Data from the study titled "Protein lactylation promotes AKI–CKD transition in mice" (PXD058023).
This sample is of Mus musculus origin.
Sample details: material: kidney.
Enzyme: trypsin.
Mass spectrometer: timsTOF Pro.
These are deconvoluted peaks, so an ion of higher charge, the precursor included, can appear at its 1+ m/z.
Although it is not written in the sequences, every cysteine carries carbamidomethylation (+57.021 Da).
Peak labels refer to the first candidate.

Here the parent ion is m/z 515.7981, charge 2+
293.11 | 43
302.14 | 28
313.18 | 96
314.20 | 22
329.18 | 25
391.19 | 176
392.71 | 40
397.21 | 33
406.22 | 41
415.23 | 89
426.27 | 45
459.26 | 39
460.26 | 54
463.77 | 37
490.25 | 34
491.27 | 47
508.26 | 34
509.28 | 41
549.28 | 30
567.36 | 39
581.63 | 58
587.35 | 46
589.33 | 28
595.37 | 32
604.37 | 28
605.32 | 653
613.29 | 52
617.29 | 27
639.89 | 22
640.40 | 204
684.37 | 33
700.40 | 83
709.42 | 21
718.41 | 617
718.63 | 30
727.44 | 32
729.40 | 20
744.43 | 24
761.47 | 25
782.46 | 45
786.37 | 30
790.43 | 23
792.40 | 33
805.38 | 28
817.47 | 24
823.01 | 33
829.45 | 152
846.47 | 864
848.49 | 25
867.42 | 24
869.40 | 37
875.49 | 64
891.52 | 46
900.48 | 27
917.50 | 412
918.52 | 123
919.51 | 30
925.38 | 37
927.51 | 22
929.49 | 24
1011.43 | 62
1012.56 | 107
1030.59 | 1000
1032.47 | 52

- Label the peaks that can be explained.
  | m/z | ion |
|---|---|
| 391.19 | y3 |
| 605.32 | y4 |
| 718.41 | y5 |
| 846.47 | y6 |
| 917.50 | y7 |
| 459.26 | y7^2+ |
| 426.27 | b4 |
| 640.40 | b5 |
| 727.44 | b6 |
| 700.40 | y5-H2O |
| 829.45 | y6-NH3 |
| 900.48 | y7-NH3 |
| 709.42 | b6-H2O |
| 1030.59 | prec |

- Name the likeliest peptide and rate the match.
  LAQLK(+86.04)SER
Match probability: 90%

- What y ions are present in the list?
  y3, y4, y5, y6 and y7.

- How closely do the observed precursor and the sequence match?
  Error in ppm: -0.2 (calculated m/z 515.7982).

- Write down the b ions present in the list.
  b4, b5 and b6.